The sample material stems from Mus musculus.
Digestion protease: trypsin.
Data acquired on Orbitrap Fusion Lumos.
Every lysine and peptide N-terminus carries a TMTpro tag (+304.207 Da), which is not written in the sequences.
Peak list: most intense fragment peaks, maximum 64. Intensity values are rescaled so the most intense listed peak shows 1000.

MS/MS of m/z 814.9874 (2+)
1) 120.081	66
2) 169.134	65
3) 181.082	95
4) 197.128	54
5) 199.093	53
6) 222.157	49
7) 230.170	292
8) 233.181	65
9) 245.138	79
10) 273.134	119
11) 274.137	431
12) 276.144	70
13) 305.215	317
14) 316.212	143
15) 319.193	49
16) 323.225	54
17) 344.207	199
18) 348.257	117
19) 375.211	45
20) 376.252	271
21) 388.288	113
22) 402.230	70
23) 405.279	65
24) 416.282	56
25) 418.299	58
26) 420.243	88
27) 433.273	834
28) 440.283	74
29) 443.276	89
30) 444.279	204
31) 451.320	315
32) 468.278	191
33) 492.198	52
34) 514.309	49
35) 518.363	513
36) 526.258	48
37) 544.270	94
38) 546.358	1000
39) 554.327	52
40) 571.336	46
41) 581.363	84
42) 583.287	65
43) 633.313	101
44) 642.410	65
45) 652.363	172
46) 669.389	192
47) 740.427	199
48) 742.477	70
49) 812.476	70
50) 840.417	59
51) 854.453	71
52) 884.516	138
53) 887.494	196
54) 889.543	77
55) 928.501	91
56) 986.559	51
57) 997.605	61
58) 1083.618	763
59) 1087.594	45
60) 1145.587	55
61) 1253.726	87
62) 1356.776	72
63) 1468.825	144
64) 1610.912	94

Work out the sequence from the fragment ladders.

With a charge of 2+, the precursor at m/z 814.9874 amounts to 1627.960 Da as a neutral molecule.

y series, C-terminal end first, starting from the mass of water plus a proton (19.018):
y1 451.320: +432.302 = K(+304.21)
y(n) 669.389: +218.069 = a gap that could be A + M(+15.99), or M + S
y(n) 740.427: +71.038 = A
y(n) 887.494: +147.067 = F
y(n) 986.559: +99.065 = V
y(n) 1083.618: +97.059 = P
y(n) 1253.726: +170.108 = a gap that could be A + V, or G + L/I
MH+ - last y ion: 375.24 = A with the terminal +304.21

b series from the N-terminal end, starting value H+ (1.007):
b1 376.252: +375.245 = A with the terminal +304.21
b2 433.273: +57.021 = G
b3 546.358: +113.085 = L/I
b5 742.477: +196.119 = a gap that could be P + V
b6 889.543: +147.066 = F
From the last b ion up to MH+ less water: 721.41 = a stretch of undetermined residues

So far the sequence reads AGLPVFA[218.069 Da]K, with masses in place of the unread parts. Any L could be I.

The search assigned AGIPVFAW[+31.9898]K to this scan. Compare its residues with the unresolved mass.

Gap 218.069 -> W[+31.9898] (218.069)
Total: 1627.958 Da calculated, 1627.960 Da from the precursor.

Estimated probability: 90%
Ions assigned:
b3	546.358
b2	433.273
y6	1083.618
a3	518.363
tag ion	305.215
y1	451.320
b1	376.252
y3	740.427
y4	887.494
y2	669.389
y2-NH3	652.363
a1	348.257
y8	1253.726
b6	889.543
b5	742.477
immonium F	120.081
internal-PV-CO	169.134
a2	405.279
internal-PV	197.128
y5	986.559